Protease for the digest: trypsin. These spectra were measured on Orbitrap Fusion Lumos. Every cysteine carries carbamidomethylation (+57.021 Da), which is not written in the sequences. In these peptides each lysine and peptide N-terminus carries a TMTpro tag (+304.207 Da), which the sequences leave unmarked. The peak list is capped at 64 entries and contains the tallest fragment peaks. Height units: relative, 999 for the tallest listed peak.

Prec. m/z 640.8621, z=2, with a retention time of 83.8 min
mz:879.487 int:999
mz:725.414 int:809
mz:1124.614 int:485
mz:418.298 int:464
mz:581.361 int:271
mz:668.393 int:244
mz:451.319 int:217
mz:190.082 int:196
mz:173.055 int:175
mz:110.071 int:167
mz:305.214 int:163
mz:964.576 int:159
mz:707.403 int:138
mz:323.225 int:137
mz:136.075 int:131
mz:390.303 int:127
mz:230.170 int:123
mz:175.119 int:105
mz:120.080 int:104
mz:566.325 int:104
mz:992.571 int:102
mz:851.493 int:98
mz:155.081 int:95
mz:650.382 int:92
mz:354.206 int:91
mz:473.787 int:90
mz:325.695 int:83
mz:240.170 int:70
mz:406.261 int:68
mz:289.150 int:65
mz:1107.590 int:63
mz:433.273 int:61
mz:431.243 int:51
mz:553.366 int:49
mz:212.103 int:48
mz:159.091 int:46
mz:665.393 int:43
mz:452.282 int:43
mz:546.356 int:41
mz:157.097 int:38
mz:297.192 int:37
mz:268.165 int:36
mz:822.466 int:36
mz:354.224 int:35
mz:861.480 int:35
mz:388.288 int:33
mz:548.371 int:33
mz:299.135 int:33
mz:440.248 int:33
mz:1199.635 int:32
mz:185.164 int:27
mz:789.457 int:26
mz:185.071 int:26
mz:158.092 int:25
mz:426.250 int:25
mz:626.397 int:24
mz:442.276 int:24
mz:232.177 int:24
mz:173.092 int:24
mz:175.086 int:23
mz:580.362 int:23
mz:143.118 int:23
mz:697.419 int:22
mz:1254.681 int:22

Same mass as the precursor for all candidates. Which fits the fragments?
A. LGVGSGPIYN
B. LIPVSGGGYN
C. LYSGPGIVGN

The answer is C. Matching the b and y ions to the spectrum gives 1 for A, 1 for B and 9 for C.

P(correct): 0.99
Fragment ions: y2 190.082, y3 289.150, b1 418.298, b2 581.361, b3 668.393, b4 725.414, b5 822.466, b6 879.487, b7 992.571, y2-NH3 173.055, b3-H2O 650.382, b4-H2O 707.403, b6-H2O 861.480, a1 390.303, a2 553.366, a4 697.419, a6 851.493, a7 964.576, internal GP 155.081, internal VG 157.097, internal GPG 212.103, internal PGI 268.165, internal SGPG 299.135, imm Y 136.075, intact tag 305.214